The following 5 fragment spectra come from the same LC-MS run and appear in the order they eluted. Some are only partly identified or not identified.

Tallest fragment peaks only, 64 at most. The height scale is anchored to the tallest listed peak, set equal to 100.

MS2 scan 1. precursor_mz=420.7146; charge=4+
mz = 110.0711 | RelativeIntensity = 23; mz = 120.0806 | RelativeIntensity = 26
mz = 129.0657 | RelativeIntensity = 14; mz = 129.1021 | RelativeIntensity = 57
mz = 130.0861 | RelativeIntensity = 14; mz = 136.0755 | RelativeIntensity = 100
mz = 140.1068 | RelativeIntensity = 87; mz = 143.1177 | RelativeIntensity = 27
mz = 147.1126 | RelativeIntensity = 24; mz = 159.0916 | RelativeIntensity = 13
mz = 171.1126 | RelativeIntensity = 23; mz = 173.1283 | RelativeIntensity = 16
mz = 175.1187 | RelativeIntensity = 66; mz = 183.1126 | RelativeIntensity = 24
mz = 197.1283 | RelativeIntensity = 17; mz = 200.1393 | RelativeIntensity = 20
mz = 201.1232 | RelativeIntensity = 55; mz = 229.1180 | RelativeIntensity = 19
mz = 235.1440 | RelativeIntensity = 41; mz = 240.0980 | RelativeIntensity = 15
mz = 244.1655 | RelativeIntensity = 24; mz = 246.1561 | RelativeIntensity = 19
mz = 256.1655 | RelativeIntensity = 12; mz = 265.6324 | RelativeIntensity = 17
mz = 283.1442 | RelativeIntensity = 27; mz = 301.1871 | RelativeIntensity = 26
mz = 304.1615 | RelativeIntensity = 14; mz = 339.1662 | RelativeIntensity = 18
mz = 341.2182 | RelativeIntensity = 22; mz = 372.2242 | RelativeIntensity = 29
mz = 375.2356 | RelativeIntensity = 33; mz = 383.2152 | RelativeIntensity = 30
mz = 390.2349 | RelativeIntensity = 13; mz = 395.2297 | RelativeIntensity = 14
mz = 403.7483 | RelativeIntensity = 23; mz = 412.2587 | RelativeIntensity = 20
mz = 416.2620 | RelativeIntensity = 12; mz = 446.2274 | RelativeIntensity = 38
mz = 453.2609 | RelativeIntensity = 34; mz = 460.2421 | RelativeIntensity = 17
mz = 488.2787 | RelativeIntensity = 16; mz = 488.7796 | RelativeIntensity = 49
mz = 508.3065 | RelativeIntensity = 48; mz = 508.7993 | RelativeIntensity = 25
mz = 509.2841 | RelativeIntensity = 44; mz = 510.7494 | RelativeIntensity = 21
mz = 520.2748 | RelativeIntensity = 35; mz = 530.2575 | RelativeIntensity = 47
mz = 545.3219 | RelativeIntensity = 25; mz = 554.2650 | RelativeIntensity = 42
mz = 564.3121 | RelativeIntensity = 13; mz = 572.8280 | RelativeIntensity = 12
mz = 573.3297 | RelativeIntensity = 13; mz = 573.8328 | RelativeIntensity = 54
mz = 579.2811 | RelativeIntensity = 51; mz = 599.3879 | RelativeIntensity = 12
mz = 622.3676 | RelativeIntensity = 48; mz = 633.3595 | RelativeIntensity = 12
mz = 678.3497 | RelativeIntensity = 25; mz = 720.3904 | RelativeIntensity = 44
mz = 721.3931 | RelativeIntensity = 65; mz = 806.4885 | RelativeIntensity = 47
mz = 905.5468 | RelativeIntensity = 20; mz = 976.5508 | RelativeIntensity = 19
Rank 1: TKTEISEMNRN(deam)ISR [60%] / TKTEISEMN(deam)RNISR [25%] / something else [15%]
These differ only in where the modification sits.
Ion assignments under the best match: y1 175.1187; y3 375.2356; y7^2+ 446.2274; b4 460.2421; y8^2+ 510.7494; y9^2+ 554.2650; b5 573.3297

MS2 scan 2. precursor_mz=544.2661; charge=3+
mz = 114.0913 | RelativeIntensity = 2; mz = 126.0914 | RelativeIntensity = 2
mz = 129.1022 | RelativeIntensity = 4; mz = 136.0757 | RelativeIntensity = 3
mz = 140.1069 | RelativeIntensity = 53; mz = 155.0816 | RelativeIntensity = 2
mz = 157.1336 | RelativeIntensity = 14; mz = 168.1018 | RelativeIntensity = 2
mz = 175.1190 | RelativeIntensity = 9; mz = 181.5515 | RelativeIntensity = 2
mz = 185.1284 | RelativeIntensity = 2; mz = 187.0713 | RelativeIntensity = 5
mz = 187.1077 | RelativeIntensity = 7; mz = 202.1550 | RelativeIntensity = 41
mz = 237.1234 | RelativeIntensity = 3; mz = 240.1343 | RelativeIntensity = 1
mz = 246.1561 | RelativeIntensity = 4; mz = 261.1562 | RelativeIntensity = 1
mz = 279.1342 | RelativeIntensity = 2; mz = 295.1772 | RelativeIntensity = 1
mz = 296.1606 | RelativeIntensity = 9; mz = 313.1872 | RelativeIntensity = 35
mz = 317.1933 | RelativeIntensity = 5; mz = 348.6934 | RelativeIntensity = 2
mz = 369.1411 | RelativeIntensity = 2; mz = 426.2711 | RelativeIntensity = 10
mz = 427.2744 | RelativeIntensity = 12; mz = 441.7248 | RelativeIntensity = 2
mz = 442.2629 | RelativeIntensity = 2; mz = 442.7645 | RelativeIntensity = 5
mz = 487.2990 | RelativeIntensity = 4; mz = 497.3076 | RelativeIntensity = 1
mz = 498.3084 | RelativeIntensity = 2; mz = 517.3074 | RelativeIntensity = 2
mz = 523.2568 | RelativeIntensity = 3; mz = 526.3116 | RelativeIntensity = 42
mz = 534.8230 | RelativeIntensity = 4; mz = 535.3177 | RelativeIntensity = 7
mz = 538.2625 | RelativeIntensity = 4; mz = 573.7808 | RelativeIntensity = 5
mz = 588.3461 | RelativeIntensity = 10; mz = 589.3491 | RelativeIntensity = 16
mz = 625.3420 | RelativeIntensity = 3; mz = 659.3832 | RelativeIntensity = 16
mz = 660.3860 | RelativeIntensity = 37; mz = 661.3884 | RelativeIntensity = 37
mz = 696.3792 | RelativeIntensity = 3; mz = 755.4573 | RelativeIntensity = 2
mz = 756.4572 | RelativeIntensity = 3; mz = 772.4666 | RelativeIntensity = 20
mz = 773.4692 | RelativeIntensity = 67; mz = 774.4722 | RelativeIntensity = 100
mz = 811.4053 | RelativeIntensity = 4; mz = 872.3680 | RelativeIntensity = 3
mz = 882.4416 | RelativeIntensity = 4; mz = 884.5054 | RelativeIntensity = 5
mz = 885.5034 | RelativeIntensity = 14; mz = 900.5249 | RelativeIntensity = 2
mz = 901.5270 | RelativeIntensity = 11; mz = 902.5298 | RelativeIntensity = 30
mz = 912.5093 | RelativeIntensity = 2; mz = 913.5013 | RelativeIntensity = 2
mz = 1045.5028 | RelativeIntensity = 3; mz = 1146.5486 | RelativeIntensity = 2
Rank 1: QAGEVTYADAHK(prop)ER [40%] / something else [60%]
Ion assignments: imm. Y 136.0757; y1 175.1190; y5^2+ 348.6934; b4-NH3 369.1411; y7^2+ 441.7248; y8^2+ 523.2568; prec-H2O^3+ 538.2625; y9^2+ 573.7808; y4 625.3420; y5 696.3792; y6 811.4053; y7 882.4416; y8 1045.5028; y9 1146.5486

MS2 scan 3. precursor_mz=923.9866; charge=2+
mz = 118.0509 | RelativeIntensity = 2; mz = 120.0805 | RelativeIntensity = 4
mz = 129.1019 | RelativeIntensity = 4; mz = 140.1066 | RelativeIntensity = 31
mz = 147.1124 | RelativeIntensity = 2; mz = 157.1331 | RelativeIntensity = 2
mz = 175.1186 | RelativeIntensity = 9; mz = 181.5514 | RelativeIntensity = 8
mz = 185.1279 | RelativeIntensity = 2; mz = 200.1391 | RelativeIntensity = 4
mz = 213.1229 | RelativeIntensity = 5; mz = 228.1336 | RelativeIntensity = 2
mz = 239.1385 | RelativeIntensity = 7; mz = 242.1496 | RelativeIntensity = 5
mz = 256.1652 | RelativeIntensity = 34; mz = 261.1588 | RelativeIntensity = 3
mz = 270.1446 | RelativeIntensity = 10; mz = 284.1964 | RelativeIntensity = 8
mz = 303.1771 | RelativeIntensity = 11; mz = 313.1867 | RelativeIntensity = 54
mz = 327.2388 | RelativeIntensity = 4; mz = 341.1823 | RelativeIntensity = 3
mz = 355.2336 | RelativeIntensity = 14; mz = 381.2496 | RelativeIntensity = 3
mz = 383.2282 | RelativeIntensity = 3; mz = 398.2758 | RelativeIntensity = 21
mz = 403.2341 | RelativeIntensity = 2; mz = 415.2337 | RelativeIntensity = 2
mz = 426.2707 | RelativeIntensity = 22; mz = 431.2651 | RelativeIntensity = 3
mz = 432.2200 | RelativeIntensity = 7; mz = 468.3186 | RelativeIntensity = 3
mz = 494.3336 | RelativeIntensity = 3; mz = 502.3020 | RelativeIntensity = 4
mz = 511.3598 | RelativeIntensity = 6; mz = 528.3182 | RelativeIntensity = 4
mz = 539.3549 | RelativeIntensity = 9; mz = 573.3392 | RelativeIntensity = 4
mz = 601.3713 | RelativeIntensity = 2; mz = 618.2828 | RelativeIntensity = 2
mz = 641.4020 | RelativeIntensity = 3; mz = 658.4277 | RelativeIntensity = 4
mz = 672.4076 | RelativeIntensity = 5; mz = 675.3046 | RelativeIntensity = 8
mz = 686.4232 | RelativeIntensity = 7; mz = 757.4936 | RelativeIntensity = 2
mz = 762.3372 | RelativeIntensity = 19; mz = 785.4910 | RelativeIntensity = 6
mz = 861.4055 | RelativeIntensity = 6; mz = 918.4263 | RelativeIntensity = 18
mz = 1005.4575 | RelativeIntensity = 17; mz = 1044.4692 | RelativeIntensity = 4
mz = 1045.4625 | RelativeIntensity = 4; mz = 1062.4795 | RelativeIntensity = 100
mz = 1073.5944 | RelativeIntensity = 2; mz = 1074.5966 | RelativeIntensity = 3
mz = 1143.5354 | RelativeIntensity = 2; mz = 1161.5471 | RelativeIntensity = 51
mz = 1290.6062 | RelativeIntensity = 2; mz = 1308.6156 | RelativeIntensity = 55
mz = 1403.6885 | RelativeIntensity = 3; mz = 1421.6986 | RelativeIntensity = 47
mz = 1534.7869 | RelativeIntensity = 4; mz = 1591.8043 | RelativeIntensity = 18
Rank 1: AK(prop)GILFVGSGVSGGEEGAR [90%]
Molecular formula: C80H131N23O27
Matched intensity: 83%
Ion assignments: imm. F 120.0805; y1 175.1186; b2-NH3 239.1385; internal K(prop)G 242.1496; b2 256.1652; internal LF 261.1588; internal GIL 284.1964; y3 303.1771; b3 313.1867; internal K(prop)GI 355.2336; a4 398.2758; b4 426.2707; internal GILF 431.2651; y4 432.2200; internal K(prop)GIL 468.3186; a5 511.3598; b5 539.3549; y6 618.2828; a6 658.4277; y7 675.3046; b6 686.4232; a7 757.4936; y8 762.3372; b7 785.4910; y9 861.4055; y10 918.4263; y11 1005.4575; y12-H2O 1044.4692; y12-NH3 1045.4625; y12 1062.4795; y13-H2O 1143.5354; y13 1161.5471; y14-H2O 1290.6062; y14 1308.6156; y15-H2O 1403.6885; y15 1421.6986; y16 1534.7869; y17 1591.8043

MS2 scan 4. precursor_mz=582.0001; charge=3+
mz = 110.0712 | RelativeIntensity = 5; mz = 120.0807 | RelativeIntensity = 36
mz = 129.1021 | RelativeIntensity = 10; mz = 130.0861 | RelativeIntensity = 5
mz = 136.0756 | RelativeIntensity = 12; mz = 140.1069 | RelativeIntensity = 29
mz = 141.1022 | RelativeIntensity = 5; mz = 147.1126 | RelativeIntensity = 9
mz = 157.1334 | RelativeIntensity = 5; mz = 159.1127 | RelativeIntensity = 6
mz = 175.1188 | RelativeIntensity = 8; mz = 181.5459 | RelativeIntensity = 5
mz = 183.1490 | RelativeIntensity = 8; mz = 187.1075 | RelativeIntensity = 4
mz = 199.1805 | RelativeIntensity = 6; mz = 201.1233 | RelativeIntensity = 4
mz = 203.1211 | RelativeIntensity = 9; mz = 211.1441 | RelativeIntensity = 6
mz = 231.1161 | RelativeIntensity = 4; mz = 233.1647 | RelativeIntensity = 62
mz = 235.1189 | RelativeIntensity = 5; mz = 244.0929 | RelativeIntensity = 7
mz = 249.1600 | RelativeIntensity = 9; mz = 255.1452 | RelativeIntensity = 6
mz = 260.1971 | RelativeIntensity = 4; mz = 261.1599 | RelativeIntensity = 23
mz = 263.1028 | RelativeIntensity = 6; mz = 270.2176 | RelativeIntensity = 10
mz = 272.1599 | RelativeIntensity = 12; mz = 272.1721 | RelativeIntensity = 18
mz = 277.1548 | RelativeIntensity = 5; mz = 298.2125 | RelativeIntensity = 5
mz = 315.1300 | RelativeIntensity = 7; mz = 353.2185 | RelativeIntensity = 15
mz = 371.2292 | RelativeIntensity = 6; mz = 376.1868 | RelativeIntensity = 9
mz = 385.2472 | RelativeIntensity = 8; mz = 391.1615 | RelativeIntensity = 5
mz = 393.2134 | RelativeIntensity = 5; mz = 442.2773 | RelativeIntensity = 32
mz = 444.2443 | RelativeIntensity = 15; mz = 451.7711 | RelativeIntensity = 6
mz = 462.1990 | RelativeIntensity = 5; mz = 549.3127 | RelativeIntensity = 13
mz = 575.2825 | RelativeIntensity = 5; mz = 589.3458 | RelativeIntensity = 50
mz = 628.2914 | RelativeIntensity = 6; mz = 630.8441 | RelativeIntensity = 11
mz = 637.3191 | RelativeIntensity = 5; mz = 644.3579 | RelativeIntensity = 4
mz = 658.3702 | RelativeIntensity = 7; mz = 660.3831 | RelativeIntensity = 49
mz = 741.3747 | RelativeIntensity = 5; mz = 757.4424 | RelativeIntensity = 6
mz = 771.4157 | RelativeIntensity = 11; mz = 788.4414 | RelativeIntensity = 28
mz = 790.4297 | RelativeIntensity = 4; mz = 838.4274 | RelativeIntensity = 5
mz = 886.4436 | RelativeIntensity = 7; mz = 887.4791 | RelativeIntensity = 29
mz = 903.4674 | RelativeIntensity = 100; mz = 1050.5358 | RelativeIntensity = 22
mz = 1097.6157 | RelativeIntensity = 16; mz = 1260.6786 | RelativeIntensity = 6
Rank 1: VSK(prop)IYPLPHMYVIK [90%]
Molecular formula: C85H134N18O19S
Matched intensity: 20%
Ion assignments: imm. H 110.0712; y1-H2O 129.1021; y1-NH3 130.0861; imm. Y 136.0756; y1 147.1126; a2 159.1127; b2 187.1075; y2 260.1971; b3-H2O 353.2185; b3 371.2292; y7^2+ 444.2443; y9^2+ 549.3127; y10^2+ 630.8441; y6 790.4297; y7 887.4791; y9 1097.6157; y10 1260.6786

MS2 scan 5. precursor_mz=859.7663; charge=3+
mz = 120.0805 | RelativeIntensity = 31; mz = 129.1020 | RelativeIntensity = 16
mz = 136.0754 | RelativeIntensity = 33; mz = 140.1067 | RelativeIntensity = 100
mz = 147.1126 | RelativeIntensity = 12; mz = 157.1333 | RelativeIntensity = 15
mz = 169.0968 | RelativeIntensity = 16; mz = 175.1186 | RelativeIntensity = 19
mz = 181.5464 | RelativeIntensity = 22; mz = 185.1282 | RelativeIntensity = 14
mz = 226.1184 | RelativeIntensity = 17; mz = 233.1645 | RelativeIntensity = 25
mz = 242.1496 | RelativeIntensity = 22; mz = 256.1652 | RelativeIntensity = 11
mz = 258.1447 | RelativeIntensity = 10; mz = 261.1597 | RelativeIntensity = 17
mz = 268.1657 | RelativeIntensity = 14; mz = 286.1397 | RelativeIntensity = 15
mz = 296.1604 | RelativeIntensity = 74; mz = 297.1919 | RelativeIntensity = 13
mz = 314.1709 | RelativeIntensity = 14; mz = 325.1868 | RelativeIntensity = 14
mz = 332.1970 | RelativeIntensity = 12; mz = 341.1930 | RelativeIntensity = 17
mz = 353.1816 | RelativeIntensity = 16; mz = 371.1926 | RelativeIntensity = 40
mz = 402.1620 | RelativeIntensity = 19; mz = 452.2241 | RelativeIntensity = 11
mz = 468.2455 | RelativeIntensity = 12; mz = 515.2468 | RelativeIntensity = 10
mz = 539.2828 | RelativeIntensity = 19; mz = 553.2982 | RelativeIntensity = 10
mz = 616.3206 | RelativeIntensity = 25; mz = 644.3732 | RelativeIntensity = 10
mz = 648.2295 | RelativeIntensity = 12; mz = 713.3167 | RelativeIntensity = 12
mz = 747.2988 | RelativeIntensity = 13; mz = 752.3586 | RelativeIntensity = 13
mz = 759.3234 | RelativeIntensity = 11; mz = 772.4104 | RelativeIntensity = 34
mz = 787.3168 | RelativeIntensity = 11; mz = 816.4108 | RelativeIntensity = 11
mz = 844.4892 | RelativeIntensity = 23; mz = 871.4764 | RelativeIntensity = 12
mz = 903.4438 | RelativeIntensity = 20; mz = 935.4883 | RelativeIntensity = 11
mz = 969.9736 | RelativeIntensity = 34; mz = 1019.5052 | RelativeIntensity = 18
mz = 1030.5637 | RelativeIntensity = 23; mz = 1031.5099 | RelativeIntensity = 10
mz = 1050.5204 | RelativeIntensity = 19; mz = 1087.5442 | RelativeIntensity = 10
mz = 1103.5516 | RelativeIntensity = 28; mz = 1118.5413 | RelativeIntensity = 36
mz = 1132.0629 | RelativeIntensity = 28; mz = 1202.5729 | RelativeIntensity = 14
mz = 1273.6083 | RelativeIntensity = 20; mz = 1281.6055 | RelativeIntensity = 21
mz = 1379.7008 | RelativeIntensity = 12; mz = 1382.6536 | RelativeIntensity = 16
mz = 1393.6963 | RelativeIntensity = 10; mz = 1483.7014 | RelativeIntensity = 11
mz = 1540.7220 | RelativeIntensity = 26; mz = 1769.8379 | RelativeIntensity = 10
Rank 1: no reliable match

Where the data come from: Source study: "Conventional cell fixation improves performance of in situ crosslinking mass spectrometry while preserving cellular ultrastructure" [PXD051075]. The study's record names Escherichia coli and Homo sapiens. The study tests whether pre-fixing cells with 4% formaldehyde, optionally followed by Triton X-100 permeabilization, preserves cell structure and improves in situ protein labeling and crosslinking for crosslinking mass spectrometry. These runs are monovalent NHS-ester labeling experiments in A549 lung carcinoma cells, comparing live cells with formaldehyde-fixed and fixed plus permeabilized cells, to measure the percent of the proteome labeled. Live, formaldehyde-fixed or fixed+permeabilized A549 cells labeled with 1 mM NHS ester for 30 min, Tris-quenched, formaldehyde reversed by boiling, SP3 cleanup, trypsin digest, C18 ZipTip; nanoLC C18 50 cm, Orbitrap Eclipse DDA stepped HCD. Recorded for this sample: strain: A549; material: cells; treatment: 4% formaldehyde fixation; dose: 1 mM labeling reagent; time: 30 min labeling; medium: Ham's F-12K with 10% FBS. Protein digestion was performed with trypsin. Instrument used: Orbitrap Eclipse. Fragmentation used: HCD.